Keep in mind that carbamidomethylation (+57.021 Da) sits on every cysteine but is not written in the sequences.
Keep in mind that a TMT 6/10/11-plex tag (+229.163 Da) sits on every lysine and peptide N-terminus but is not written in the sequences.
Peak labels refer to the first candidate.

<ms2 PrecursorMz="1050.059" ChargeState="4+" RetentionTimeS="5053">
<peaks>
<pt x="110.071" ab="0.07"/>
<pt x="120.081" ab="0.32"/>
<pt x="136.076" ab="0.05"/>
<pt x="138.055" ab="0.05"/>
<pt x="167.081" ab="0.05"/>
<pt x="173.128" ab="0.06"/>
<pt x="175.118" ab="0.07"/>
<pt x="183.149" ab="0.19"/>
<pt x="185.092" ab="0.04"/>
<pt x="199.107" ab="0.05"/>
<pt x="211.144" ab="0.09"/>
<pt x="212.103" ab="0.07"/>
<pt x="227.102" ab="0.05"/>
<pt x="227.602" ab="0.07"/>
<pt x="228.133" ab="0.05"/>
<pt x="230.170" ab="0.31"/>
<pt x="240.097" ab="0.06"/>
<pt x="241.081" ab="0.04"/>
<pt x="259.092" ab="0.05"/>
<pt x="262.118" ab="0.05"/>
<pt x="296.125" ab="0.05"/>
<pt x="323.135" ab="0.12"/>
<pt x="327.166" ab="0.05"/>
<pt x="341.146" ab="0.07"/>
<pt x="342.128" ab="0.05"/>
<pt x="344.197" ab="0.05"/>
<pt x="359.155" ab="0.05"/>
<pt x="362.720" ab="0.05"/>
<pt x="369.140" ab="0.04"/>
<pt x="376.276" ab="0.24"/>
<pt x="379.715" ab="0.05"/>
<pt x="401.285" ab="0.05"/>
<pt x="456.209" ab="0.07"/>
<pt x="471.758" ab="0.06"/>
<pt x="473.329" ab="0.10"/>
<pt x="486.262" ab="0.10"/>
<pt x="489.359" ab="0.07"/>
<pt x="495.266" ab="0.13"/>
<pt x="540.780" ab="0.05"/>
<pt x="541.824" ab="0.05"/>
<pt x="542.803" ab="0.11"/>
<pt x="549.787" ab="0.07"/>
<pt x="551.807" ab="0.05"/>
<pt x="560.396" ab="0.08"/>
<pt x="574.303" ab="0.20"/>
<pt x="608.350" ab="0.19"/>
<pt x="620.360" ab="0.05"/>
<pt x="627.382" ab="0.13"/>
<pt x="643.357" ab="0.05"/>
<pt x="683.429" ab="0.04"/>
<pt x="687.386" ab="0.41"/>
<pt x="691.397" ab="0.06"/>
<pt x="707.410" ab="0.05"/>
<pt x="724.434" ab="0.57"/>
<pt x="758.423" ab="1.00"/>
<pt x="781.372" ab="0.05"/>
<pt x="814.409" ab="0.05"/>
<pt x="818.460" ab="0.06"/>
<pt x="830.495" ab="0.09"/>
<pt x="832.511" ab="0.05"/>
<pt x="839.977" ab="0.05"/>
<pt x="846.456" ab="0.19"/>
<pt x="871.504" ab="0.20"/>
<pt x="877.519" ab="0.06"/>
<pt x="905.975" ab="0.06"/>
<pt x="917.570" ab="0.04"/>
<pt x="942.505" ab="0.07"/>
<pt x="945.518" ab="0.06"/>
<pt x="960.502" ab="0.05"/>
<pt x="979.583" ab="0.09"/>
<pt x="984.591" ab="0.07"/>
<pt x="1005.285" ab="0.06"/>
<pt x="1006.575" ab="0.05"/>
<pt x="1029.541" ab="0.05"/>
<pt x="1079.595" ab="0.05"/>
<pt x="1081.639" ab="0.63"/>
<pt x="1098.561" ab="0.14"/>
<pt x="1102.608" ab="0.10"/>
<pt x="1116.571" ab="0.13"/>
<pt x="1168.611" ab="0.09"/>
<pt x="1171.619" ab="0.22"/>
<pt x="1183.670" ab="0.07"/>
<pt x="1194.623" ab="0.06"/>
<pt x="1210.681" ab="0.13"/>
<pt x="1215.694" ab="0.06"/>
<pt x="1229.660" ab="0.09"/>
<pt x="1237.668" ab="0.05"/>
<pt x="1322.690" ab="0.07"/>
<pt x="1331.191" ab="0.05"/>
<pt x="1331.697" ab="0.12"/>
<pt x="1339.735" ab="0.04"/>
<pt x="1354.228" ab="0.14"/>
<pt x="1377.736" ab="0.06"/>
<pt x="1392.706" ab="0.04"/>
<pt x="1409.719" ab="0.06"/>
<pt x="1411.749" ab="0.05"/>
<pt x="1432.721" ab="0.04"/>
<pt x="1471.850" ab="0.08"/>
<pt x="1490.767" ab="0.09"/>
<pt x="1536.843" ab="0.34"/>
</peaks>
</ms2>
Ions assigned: 758.423 b5, 1081.639 y9, 724.434 y6, 687.386 b4, 1536.843 y13, 120.081 imm. F, 230.170 tag ion, 574.303 b3, 871.504 y7, 846.456 internal-PEDFK, 183.149 internal-PL-CO, 1098.561 b9-H2O, 1354.228 y21^2, 627.382 y5, 1116.571 b9, 1210.681 y10, 323.135 internal-NPE-H2O, 1331.697 b20^2 iso1, 1168.611 b17^2, 1229.660 b10, 211.144 internal-PL, 1490.767 b12, 1183.670 y18^2, 341.146 internal-NPE, 1322.690 b20-NH3^2, 456.209 internal-PTQE, 942.505 b7, 212.103 internal-NP, 175.118 y1, 984.591 y8, 199.107 internal-PT, 1331.191 b20^2, 1029.541 b8, 167.081 internal-PS-H2O, 327.166 internal-PTQ, 362.720 y6^2, 342.128 internal-PED, 707.410 y6-NH3, 401.285 y3, 262.118 internal-FN, 359.155 internal-TQE, 620.360 internal-DFK, 227.102 internal-PE, 185.092 internal-PS, 683.429 internal-KPLD
What it could be:
- DQTIAPSSSLFNPEDFKPLDPTQEPIFPPELLR [secure]
Modifications: only the fixed ones; Formula: C187[13C]8H300N42[15N]2O58; Bonds covered: 19 of 32; Species: Mus musculus; Stretches of unproven order: D1-T3, P6-S7, F11-N12, P13-D15, F16-K17, P18-D20, P21-Q23, P29-E30
Apparently also in the isolation window: FISNPNSIILAVTAANTDMATSEALK, charge 3, m/z 1050.91; its peaks: 376.276 y1, 489.359 y2, 560.396 y3, 691.397 b4, 877.519 y6, 1079.595 y8, 1102.608 b8, 1194.623 y9, 1215.694 b9, 1409.719 y11

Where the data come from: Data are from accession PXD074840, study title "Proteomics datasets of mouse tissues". Sample source (organism): Mus musculus. Sample details: strain: C57BL/6N; sex: male and female mixed in TMT set. The protease here was trypsin. The spectra come from Orbitrap Exploris 240, and fragmentation was by HCD.